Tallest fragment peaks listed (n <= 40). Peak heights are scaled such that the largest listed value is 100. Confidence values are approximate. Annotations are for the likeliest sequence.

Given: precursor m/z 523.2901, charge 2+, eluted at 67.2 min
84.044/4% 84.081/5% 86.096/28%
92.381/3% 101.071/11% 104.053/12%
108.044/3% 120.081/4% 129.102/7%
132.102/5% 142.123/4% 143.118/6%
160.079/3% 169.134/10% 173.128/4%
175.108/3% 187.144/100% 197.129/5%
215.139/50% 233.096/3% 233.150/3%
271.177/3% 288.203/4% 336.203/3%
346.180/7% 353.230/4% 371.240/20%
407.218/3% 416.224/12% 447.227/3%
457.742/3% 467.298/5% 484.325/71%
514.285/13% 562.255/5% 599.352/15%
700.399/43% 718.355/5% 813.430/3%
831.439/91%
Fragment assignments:
- imm(L/I), 86.096
- imm(M), 104.053
- y1, 132.102
- a2, 187.144
- b2-H2O, 197.129
- b2, 215.139
- int(MT), 233.096
- y2-NH3, 271.177
- y2, 288.203
- b3, 346.180
- int(PVR), 353.230
- y7-H2O(2+), 407.218
- y7(2+), 416.224
- b4, 447.227
- b8(2+), 457.742
- y4-NH3, 467.298
- y4, 484.325
- precursor-H2O(2+), 514.285
- b5, 562.255
- y5, 599.352
- y6, 700.399
- y7-H2O, 813.430
- y7, 831.439
Interpretation: TLMTDPVRL
How sure: 0.99
Calculated monoisotopic mass: 1044.5638 Da
Explained intensity: 83%
Backbone bonds with an ion: 6 of 8
Taxon: Homo sapiens
Observed mass: 1044.566 Da

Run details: The specimen is from Homo sapiens. Sample details: run type: fraction series; strain: SK-N-MC expressing HLA-A*02:01; material: cells; health: Ewing sarcoma; treatment: interferon gamma; dose: 100 IU/mL; time: 24 h; extract: HLA class I peptides (bb7.2 immunoprecipitation); fraction: 3. Protease digestion: not performed. Fragmentation by HCD; spectra measured on Orbitrap Fusion.